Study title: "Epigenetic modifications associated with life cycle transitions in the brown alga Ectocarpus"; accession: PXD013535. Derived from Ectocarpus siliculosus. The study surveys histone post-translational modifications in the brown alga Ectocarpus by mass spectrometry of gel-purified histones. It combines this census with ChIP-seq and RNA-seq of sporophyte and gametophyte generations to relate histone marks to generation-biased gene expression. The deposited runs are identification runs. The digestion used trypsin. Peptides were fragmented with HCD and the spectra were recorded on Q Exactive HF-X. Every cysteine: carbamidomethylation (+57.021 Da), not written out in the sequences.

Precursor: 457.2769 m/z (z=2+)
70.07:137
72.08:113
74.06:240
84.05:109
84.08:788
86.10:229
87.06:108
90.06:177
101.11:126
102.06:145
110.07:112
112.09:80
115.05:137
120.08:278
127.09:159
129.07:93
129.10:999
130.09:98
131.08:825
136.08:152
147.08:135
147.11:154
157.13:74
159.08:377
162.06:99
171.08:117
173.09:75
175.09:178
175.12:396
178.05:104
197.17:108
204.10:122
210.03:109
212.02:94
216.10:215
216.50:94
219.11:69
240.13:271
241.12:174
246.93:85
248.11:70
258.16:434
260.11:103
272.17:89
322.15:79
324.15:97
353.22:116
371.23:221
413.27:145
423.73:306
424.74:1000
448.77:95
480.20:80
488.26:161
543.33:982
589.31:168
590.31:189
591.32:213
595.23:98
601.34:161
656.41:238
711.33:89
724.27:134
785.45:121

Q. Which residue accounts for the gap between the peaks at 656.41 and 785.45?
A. The peaks are 129.04 apart, matching glutamate (E) with residue mass 129.04.

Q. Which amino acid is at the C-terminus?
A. Arginine (R)

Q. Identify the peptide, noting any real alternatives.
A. KEIPVATR (probable)

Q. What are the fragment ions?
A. y5 at 543.33, imm. K-NH3 at 84.08, y2-H2O at 258.16, y1 at 175.12, b2-H2O at 240.13, imm. T at 74.06, y6 at 656.41, imm. L/I at 86.10, b3 at 371.23, b2-NH3 at 241.12, imm. E at 102.06, imm. P at 70.07, a1 at 101.11, y7 at 785.45, b3-H2O at 353.22, imm. V at 72.08, imm. E-H2O at 84.05, precursor-NH3^2 at 448.77, y5^2 at 272.17, imm. R-NH3 at 112.09

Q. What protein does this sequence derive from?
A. transketolase (Esi_0002_0327, D7FQF5), residues 594 to 601.

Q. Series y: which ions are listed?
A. y1, y5, y6 and y7.

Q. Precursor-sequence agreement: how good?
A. Since the calculated m/z is 457.2769, the error works out to 0.0 ppm.

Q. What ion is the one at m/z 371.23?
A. The signal at m/z 371.23 corresponds to b3, namely the first 3 residues (KEI), charge 1+.